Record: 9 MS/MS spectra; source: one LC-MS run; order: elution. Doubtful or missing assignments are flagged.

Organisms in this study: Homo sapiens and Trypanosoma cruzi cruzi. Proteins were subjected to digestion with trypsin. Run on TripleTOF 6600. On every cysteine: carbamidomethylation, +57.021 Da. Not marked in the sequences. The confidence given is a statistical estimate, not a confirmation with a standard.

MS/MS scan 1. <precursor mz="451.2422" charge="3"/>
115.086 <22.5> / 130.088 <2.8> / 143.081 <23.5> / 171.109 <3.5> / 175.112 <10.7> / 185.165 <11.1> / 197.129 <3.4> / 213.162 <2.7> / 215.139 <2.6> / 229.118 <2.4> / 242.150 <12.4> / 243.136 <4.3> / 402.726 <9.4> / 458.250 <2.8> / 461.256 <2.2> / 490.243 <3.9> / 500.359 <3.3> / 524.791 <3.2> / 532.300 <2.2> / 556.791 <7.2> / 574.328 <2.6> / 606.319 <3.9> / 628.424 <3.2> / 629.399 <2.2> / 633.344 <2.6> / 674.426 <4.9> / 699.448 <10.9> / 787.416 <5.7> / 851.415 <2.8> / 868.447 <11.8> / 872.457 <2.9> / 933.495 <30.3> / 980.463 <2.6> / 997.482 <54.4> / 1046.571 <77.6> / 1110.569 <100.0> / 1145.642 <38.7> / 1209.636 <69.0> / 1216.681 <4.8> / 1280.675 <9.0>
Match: AAVLEAM[+15.9949]TAFRR, 90%
Monoisotopic mass: 1350.7078 Da
Bonds covered: 5 of 11
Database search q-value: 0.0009
Protein's organism: Homo sapiens
Fragment annotation:
115.086 <22.5> <a2> / 130.088 <2.8> <?> / 143.081 <23.5> <b2> / 171.109 <3.5> <?> / 175.112 <10.7> <?> / 185.165 <11.1> <?> / 197.129 <3.4> <?> / 213.162 <2.7> <?> / 215.139 <2.6> <?> / 229.118 <2.4> <?> / 242.150 <12.4> <b3> / 243.136 <4.3> <?> / 402.726 <9.4> <?> / 458.250 <2.8> <?> / 461.256 <2.2> <y3-NH3> / 490.243 <3.9> <y8-H2O(2+)> / 500.359 <3.3> <?> / 524.791 <3.2> <?> / 532.300 <2.2> <y4-NH3> / 556.791 <7.2> <?> / 574.328 <2.6> <?> / 606.319 <3.9> <?> / 628.424 <3.2> <?> / 629.399 <2.2> <?> / 633.344 <2.6> <y5-NH3> / 674.426 <4.9> <?> / 699.448 <10.9> <?> / 787.416 <5.7> <?> / 851.415 <2.8> <y7-NH3> / 868.447 <11.8> <y7> / 872.457 <2.9> <?> / 933.495 <30.3> <?> / 980.463 <2.6> <y8-NH3> / 997.482 <54.4> <y8> / 1046.571 <77.6> <y9-CH4SO> / 1110.569 <100.0> <y9> / 1145.642 <38.7> <y10-CH4SO> / 1209.636 <69.0> <y10> / 1216.681 <4.8> <y11-CH4SO> / 1280.675 <9.0> <y11>

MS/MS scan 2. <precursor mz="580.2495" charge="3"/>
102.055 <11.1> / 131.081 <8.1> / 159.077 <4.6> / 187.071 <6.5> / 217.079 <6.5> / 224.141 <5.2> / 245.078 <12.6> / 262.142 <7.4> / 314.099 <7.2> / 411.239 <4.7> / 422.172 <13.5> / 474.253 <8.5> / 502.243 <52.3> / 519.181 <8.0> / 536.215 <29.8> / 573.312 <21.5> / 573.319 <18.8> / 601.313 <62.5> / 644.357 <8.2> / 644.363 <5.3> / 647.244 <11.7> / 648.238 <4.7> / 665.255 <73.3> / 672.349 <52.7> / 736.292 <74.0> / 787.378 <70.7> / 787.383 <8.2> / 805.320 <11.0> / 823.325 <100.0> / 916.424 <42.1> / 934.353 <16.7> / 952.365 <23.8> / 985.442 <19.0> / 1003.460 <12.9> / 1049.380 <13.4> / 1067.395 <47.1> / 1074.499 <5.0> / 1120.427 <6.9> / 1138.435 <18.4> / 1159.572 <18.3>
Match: EPQGAFSASGAAEDCNK, 90%
Monoisotopic mass: 1737.7264 Da
Bonds covered: 4 of 16
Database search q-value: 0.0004
Protein's organism: Homo sapiens
Fragment annotation:
102.055 <11.1> <a1> / 131.081 <8.1> <y2(2+)> / 159.077 <4.6> <?> / 187.071 <6.5> <?> / 217.079 <6.5> <?> / 224.141 <5.2> <?> / 245.078 <12.6> <?> / 262.142 <7.4> <?> / 314.099 <7.2> <?> / 411.239 <4.7> <?> / 422.172 <13.5> <?> / 474.253 <8.5> <?> / 502.243 <52.3> <?> / 519.181 <8.0> <y4-NH3> / 536.215 <29.8> <y4> / 573.312 <21.5> <?> / 573.319 <18.8> <?> / 601.313 <62.5> <?> / 644.357 <8.2> <?> / 644.363 <5.3> <?> / 647.244 <11.7> <y5-H2O> / 648.238 <4.7> <y5-NH3> / 665.255 <73.3> <y5> / 672.349 <52.7> <?> / 736.292 <74.0> <y6> / 787.378 <70.7> <?> / 787.383 <8.2> <?> / 805.320 <11.0> <?> / 823.325 <100.0> <?> / 916.424 <42.1> <?> / 934.353 <16.7> <y9-NH3> / 952.365 <23.8> <?> / 985.442 <19.0> <b11-H2O> / 1003.460 <12.9> <b11> / 1049.380 <13.4> <?> / 1067.395 <47.1> <?> / 1074.499 <5.0> <b12> / 1120.427 <6.9> <?> / 1138.435 <18.4> <?> / 1159.572 <18.3> <?>

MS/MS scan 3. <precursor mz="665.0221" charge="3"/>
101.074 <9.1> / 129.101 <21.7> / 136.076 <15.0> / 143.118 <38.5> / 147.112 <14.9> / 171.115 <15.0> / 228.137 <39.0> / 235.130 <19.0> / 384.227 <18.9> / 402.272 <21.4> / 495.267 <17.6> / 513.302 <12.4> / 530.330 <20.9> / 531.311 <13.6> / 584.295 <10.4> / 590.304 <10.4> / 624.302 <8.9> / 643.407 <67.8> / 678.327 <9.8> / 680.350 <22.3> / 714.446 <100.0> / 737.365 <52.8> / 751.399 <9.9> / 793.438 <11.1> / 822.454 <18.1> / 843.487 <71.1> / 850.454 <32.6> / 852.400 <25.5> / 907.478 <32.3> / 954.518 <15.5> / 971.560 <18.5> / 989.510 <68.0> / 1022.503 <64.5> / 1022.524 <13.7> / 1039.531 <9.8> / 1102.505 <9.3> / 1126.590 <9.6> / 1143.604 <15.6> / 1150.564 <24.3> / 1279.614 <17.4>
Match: AVGPHQFLGDQEAIQAAIK, 99%
Monoisotopic mass: 1992.0429 Da
Bonds covered: 13 of 18
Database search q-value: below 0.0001
Protein's organism: Homo sapiens
Fragment annotation:
101.074 <9.1> <?> / 129.101 <21.7> <y1-H2O> / 136.076 <15.0> <?> / 143.118 <38.5> <a2> / 147.112 <14.9> <y1> / 171.115 <15.0> <b2> / 228.137 <39.0> <b3> / 235.130 <19.0> <?> / 384.227 <18.9> <int. AIQA> / 402.272 <21.4> <y4> / 495.267 <17.6> <?> / 513.302 <12.4> <y5-NH3> / 530.330 <20.9> <y5> / 531.311 <13.6> <?> / 584.295 <10.4> <?> / 590.304 <10.4> <b6> / 624.302 <8.9> <?> / 643.407 <67.8> <y6> / 678.327 <9.8> <?> / 680.350 <22.3> <int. PHQFLG> / 714.446 <100.0> <y7> / 737.365 <52.8> <b7> / 751.399 <9.9> <?> / 793.438 <11.1> <?> / 822.454 <18.1> <?> / 843.487 <71.1> <y8> / 850.454 <32.6> <b8> / 852.400 <25.5> <?> / 907.478 <32.3> <b9> / 954.518 <15.5> <y9-NH3> / 971.560 <18.5> <y9> / 989.510 <68.0> <?> / 1022.503 <64.5> <b10> / 1022.524 <13.7> <?> / 1039.531 <9.8> <?> / 1102.505 <9.3> <?> / 1126.590 <9.6> <y11-NH3> / 1143.604 <15.6> <y11> / 1150.564 <24.3> <b11> / 1279.614 <17.4> <b12>

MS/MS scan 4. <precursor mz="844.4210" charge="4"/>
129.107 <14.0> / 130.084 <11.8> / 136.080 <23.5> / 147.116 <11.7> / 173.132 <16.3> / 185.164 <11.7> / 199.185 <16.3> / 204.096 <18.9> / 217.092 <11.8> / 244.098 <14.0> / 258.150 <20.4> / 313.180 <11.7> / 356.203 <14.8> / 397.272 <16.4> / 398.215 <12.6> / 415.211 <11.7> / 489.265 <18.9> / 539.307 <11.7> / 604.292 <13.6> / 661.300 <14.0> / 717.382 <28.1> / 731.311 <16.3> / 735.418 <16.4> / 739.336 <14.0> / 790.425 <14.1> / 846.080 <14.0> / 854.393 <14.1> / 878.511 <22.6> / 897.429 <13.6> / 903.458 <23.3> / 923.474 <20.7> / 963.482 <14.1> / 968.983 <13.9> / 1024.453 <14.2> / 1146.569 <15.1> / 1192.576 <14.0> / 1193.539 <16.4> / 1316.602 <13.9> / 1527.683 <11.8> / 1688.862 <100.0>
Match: ILLRNPGNQAAYEHFETM[+15.9949]KNQWIDNVEK, 60%
Fragment annotation:
129.107 <14.0> <?> / 130.084 <11.8> <y1-NH3> / 136.080 <23.5> <?> / 147.116 <11.7> <?> / 173.132 <16.3> <?> / 185.164 <11.7> <?> / 199.185 <16.3> <?> / 204.096 <18.9> <?> / 217.092 <11.8> <?> / 244.098 <14.0> <?> / 258.150 <20.4> <y2-H2O> / 313.180 <11.7> <?> / 356.203 <14.8> <?> / 397.272 <16.4> <?> / 398.215 <12.6> <?> / 415.211 <11.7> <?> / 489.265 <18.9> <y4> / 539.307 <11.7> <b10(2+)> / 604.292 <13.6> <y5> / 661.300 <14.0> <?> / 717.382 <28.1> <y6> / 731.311 <16.3> <?> / 735.418 <16.4> <?> / 739.336 <14.0> <?> / 790.425 <14.1> <?> / 846.080 <14.0> <?> / 854.393 <14.1> <?> / 878.511 <22.6> <b8> / 897.429 <13.6> <?> / 903.458 <23.3> <y7> / 923.474 <20.7> <?> / 963.482 <14.1> <?> / 968.983 <13.9> <b17-H2O(2+)> / 1024.453 <14.2> <?> / 1146.569 <15.1> <?> / 1192.576 <14.0> <?> / 1193.539 <16.4> <?> / 1316.602 <13.9> <?> / 1527.683 <11.8> <?> / 1688.862 <100.0> <?>

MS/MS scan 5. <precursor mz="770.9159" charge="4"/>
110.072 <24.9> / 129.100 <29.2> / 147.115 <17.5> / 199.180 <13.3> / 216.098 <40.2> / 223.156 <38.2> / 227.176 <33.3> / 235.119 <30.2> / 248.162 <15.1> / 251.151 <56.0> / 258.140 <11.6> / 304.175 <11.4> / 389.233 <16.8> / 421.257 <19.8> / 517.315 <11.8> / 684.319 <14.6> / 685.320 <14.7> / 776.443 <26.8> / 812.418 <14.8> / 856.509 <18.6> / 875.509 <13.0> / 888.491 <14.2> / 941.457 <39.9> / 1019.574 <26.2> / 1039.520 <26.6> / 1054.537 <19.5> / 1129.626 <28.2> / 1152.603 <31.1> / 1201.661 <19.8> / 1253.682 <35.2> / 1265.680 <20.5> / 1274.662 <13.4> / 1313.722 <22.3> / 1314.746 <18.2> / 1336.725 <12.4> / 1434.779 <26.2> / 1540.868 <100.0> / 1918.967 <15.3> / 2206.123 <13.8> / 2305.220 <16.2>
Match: HLAVLNGAVVSTPHYSPGLLIEKSDAYTK, 90%
Monoisotopic mass: 3079.6342 Da
Bonds covered: 12 of 28
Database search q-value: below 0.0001
Protein's organism: Homo sapiens
Fragment annotation:
110.072 <24.9> <Imm-H> / 129.100 <29.2> <?> / 147.115 <17.5> <y1> / 199.180 <13.3> <?> / 216.098 <40.2> <?> / 223.156 <38.2> <a2> / 227.176 <33.3> <?> / 235.119 <30.2> <?> / 248.162 <15.1> <y2> / 251.151 <56.0> <b2> / 258.140 <11.6> <?> / 304.175 <11.4> <b3-H2O> / 389.233 <16.8> <?> / 421.257 <19.8> <b4> / 517.315 <11.8> <?> / 684.319 <14.6> <y6> / 685.320 <14.7> <?> / 776.443 <26.8> <b8> / 812.418 <14.8> <y7> / 856.509 <18.6> <?> / 875.509 <13.0> <b9> / 888.491 <14.2> <?> / 941.457 <39.9> <y8> / 1019.574 <26.2> <?> / 1039.520 <26.6> <?> / 1054.537 <19.5> <y9> / 1129.626 <28.2> <?> / 1152.603 <31.1> <?> / 1201.661 <19.8> <?> / 1253.682 <35.2> <?> / 1265.680 <20.5> <?> / 1274.662 <13.4> <?> / 1313.722 <22.3> <?> / 1314.746 <18.2> <?> / 1336.725 <12.4> <?> / 1434.779 <26.2> <y13> / 1540.868 <100.0> <?> / 1918.967 <15.3> <y17> / 2206.123 <13.8> <y20> / 2305.220 <16.2> <y21>

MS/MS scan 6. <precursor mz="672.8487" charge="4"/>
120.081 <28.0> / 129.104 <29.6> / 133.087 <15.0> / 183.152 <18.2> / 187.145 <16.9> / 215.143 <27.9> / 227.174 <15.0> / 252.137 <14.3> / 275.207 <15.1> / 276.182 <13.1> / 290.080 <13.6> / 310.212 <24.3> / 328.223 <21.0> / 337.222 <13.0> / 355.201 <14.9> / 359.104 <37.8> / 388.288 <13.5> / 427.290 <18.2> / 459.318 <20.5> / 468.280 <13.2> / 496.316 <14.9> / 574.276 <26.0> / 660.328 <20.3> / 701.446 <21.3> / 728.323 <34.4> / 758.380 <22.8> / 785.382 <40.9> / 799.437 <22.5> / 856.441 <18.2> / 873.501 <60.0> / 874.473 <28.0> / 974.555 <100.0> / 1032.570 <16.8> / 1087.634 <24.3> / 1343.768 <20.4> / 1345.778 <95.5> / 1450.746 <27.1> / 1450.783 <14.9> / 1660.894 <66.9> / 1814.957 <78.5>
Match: LTLVCESAPGPITM[+15.9949]DLTGDLEALKK, 99%
Monoisotopic mass: 2687.3762 Da
Bonds covered: 11 of 24
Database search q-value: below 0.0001
Protein's organism: Homo sapiens
Fragment annotation:
120.081 <28.0> <?> / 129.104 <29.6> <y1-H2O> / 133.087 <15.0> <?> / 183.152 <18.2> <?> / 187.145 <16.9> <a2> / 215.143 <27.9> <?> / 227.174 <15.0> <?> / 252.137 <14.3> <int. PGP> / 275.207 <15.1> <y2> / 276.182 <13.1> <?> / 290.080 <13.6> <int. CE> / 310.212 <24.3> <b3-H2O> / 328.223 <21.0> <b3> / 337.222 <13.0> <?> / 355.201 <14.9> <?> / 359.104 <37.8> <?> / 388.288 <13.5> <y3> / 427.290 <18.2> <b4> / 459.318 <20.5> <?> / 468.280 <13.2> <?> / 496.316 <14.9> <?> / 574.276 <26.0> <?> / 660.328 <20.3> <?> / 701.446 <21.3> <y6> / 728.323 <34.4> <?> / 758.380 <22.8> <?> / 785.382 <40.9> <b7-H2O> / 799.437 <22.5> <?> / 856.441 <18.2> <?> / 873.501 <60.0> <y8> / 874.473 <28.0> <?> / 974.555 <100.0> <y9> / 1032.570 <16.8> <?> / 1087.634 <24.3> <y10> / 1343.768 <20.4> <?> / 1345.778 <95.5> <?> / 1450.746 <27.1> <y13> / 1450.783 <14.9> <?> / 1660.894 <66.9> <y15> / 1814.957 <78.5> <y17>

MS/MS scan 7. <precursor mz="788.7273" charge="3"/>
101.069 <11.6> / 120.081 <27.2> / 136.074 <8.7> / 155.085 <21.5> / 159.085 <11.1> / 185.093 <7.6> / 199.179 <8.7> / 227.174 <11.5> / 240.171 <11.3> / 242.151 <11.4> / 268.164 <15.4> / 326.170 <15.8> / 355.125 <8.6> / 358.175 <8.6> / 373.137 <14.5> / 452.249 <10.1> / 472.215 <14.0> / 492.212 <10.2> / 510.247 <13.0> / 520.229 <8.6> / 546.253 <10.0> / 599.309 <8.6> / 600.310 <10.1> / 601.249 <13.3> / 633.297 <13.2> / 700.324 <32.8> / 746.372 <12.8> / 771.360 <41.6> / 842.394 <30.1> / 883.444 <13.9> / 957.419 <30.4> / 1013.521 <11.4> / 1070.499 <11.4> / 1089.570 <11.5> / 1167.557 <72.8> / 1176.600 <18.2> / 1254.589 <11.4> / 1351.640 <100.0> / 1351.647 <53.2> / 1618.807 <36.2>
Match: LLQDEFPGIPSPLDAAVECHR, 99%
Monoisotopic mass: 2363.1580 Da
Bonds covered: 13 of 20
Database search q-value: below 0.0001
Protein's organism: Homo sapiens
Fragment annotation:
101.069 <11.6> <Imm-Q> / 120.081 <27.2> <Imm-F> / 136.074 <8.7> <?> / 155.085 <21.5> <?> / 159.085 <11.1> <?> / 185.093 <7.6> <int. PS> / 199.179 <8.7> <a2> / 227.174 <11.5> <b2> / 240.171 <11.3> <?> / 242.151 <11.4> <int. LQ> / 268.164 <15.4> <int. PGI> / 326.170 <15.8> <int. PLD> / 355.125 <8.6> <int. QDE-H2O> / 358.175 <8.6> <?> / 373.137 <14.5> <int. QDE> / 452.249 <10.1> <b4-H2O> / 472.215 <14.0> <y3> / 492.212 <10.2> <?> / 510.247 <13.0> <?> / 520.229 <8.6> <?> / 546.253 <10.0> <?> / 599.309 <8.6> <b5> / 600.310 <10.1> <?> / 601.249 <13.3> <y4> / 633.297 <13.2> <?> / 700.324 <32.8> <y5> / 746.372 <12.8> <b6> / 771.360 <41.6> <y6> / 842.394 <30.1> <y7> / 883.444 <13.9> <y16(2+)> / 957.419 <30.4> <y8> / 1013.521 <11.4> <b9> / 1070.499 <11.4> <y9> / 1089.570 <11.5> <?> / 1167.557 <72.8> <y10> / 1176.600 <18.2> <?> / 1254.589 <11.4> <y11> / 1351.640 <100.0> <y12> / 1351.647 <53.2> <?> / 1618.807 <36.2> <y15>

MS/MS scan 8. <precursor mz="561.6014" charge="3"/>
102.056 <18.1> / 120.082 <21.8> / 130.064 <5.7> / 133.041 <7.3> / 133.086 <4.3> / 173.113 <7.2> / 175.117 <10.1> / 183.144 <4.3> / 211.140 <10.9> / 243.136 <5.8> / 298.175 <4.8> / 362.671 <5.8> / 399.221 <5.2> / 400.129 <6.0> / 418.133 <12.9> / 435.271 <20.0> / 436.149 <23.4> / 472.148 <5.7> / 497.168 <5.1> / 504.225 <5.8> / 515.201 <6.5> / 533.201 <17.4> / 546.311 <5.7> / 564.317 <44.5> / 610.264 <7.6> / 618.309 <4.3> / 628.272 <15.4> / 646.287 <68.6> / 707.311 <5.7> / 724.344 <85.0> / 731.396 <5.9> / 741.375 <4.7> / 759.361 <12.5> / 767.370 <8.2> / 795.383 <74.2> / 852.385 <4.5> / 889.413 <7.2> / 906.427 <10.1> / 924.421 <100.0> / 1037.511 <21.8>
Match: CSTSPLLEACEFLR, 99%
Monoisotopic mass: 1681.7804 Da
Bonds covered: 9 of 13
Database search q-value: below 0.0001
Protein's organism: Homo sapiens
Fragment annotation:
102.056 <18.1> <Imm-E> / 120.082 <21.8> <Imm-F> / 130.064 <5.7> <?> / 133.041 <7.3> <a1> / 133.086 <4.3> <?> / 173.113 <7.2> <?> / 175.117 <10.1> <y1> / 183.144 <4.3> <?> / 211.140 <10.9> <?> / 243.136 <5.8> <int. LE> / 298.175 <4.8> <int. SPL> / 362.671 <5.8> <y5(2+)> / 399.221 <5.2> <int. TSPL> / 400.129 <6.0> <?> / 418.133 <12.9> <b4-H2O> / 435.271 <20.0> <y3> / 436.149 <23.4> <b4> / 472.148 <5.7> <?> / 497.168 <5.1> <?> / 504.225 <5.8> <?> / 515.201 <6.5> <b5-H2O> / 533.201 <17.4> <b5> / 546.311 <5.7> <y4-H2O> / 564.317 <44.5> <y4> / 610.264 <7.6> <?> / 618.309 <4.3> <?> / 628.272 <15.4> <b6-H2O> / 646.287 <68.6> <b6> / 707.311 <5.7> <y5-NH3> / 724.344 <85.0> <y5> / 731.396 <5.9> <?> / 741.375 <4.7> <?> / 759.361 <12.5> <b7> / 767.370 <8.2> <?> / 795.383 <74.2> <y6> / 852.385 <4.5> <?> / 889.413 <7.2> <?> / 906.427 <10.1> <y7-H2O> / 924.421 <100.0> <y7> / 1037.511 <21.8> <y8>

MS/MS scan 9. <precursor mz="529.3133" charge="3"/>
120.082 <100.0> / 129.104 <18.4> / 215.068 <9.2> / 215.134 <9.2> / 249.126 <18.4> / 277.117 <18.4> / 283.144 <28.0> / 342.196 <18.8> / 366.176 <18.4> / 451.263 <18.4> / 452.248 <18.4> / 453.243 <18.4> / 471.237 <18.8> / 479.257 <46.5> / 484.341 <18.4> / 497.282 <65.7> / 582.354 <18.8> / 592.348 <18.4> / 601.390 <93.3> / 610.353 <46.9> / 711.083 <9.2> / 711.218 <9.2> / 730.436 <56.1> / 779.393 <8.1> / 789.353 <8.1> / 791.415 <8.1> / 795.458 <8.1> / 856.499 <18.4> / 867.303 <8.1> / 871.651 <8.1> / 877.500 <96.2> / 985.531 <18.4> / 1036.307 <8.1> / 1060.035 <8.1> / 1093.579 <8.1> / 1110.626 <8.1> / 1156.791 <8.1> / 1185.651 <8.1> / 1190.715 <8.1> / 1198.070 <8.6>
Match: IPGGATLVFEVELLK, 90%
Monoisotopic mass: 1584.9127 Da
Bonds covered: 4 of 14
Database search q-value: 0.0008
Protein's organism: Homo sapiens
Fragment annotation:
120.082 <100.0> <Imm-F> / 129.104 <18.4> <?> / 215.068 <9.2> <?> / 215.134 <9.2> <?> / 249.126 <18.4> <?> / 277.117 <18.4> <int. FE> / 283.144 <28.0> <?> / 342.196 <18.8> <?> / 366.176 <18.4> <?> / 451.263 <18.4> <?> / 452.248 <18.4> <?> / 453.243 <18.4> <?> / 471.237 <18.8> <?> / 479.257 <46.5> <b6-H2O> / 484.341 <18.4> <?> / 497.282 <65.7> <?> / 582.354 <18.8> <?> / 592.348 <18.4> <b7-H2O> / 601.390 <93.3> <y5> / 610.353 <46.9> <b7> / 711.083 <9.2> <?> / 711.218 <9.2> <?> / 730.436 <56.1> <y6> / 779.393 <8.1> <?> / 789.353 <8.1> <?> / 791.415 <8.1> <?> / 795.458 <8.1> <?> / 856.499 <18.4> <b9> / 867.303 <8.1> <?> / 871.651 <8.1> <?> / 877.500 <96.2> <y7> / 985.531 <18.4> <b10> / 1036.307 <8.1> <?> / 1060.035 <8.1> <?> / 1093.579 <8.1> <?> / 1110.626 <8.1> <?> / 1156.791 <8.1> <?> / 1185.651 <8.1> <?> / 1190.715 <8.1> <?> / 1198.070 <8.6> <?>